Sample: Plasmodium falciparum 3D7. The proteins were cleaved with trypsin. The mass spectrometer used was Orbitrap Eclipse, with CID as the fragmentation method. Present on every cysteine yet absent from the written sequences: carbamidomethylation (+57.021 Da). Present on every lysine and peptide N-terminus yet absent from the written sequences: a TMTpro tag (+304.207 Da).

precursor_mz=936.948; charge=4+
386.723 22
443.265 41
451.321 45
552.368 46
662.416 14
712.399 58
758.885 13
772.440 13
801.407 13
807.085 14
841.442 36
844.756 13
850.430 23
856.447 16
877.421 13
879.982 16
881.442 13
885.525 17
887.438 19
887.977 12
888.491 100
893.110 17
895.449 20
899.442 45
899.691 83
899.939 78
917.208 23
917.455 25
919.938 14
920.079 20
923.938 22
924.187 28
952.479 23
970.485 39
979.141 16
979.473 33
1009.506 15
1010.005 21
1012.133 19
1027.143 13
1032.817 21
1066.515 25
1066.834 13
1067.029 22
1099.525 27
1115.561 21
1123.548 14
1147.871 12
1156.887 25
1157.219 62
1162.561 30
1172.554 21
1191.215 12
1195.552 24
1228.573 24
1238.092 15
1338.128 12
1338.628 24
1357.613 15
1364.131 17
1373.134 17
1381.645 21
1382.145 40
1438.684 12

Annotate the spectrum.
386.723 [b4-H3PO4^2+] | 443.265 [b5-H3PO4^2+] | 451.321 [y1] | 552.368 [y2] | 712.399 [y3] | 772.440 [b4-H3PO4] | 841.442 [y4] | 885.525 [b5-H3PO4] | 952.479 [y10^2+] | 970.485 [y5] | 1009.506 [y11^2+] | 1010.005 [y11^2+ M+1] | 1099.525 [y6] | 1123.548 [y13^2+] | 1228.573 [y7] | 1338.128 [y17^2+] | 1338.628 [y17^2+ M+1] | 1357.613 [y8] | 1373.134 [y18-NH3^2+] | 1381.645 [y18^2+] | 1382.145 [y18^2+ M+1]

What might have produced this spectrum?
1. RNQS(+79.97)ISSNNNNNNNKEEEEECTK, very strong

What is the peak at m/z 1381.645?
The m/z 1381.645 peak is y18^2+, meaning the last 18 residues (SSNNNNNNNKEEEEECTK), charge 2+.